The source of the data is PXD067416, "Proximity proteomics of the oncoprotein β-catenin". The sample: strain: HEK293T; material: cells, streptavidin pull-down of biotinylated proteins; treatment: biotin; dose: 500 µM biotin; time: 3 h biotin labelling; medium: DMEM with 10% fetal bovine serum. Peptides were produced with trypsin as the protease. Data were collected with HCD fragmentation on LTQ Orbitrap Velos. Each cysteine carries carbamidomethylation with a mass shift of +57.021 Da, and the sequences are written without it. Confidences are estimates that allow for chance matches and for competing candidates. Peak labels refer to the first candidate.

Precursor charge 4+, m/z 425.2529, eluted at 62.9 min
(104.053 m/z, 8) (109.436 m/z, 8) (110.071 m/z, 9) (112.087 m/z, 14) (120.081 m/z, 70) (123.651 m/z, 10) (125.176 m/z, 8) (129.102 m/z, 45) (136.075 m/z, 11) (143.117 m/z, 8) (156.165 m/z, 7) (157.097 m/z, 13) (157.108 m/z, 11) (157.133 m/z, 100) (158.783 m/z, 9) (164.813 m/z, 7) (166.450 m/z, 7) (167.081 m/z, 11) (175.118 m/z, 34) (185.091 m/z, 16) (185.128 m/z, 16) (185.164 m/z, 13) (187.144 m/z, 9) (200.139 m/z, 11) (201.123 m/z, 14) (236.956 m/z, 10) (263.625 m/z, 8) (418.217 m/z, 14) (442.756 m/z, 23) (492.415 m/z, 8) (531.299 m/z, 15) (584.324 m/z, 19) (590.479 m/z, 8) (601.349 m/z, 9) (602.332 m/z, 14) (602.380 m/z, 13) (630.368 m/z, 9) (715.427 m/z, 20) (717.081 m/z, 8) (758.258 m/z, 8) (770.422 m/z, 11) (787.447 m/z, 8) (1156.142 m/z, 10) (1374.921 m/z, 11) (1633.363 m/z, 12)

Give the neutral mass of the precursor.
1696.982 Da, from (m/z − 1.00728) × 4.

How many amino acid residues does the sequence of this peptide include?
The peptide is 15 residues long.

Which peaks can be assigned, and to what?
y1 +R at 175.118, y5 at 601.349, y5 3+ at 201.123, y7 +SV at 787.447, y8 2+ +P at 442.756, b2 +AL at 185.128, b5 +FNR at 602.332, b6 +L at 715.427, y1-H2O at 157.108, y7-NH3 at 770.422, b5-H2O at 584.324, a2 at 157.133, int(GV-CO) at 129.102, int(GV) at 157.097, int(PS-H2O) at 167.081, int(PS) at 185.091, int(FNR) at 418.217, int(LFNR) at 531.299, R-NH3 immonium at 112.087, F immonium at 120.081

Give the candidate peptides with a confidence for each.
ALFNRLVPSVNGVRR
Match probability: 99%

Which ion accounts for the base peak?
m/z: 157.133 | Ion: a2 | Description: the first 2 residues (AL), charge 1+, minus CO

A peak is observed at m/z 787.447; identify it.
Ion: y7. m/z: 787.447. Corresponds to the last 7 residues (SVNGVRR), charge 1+.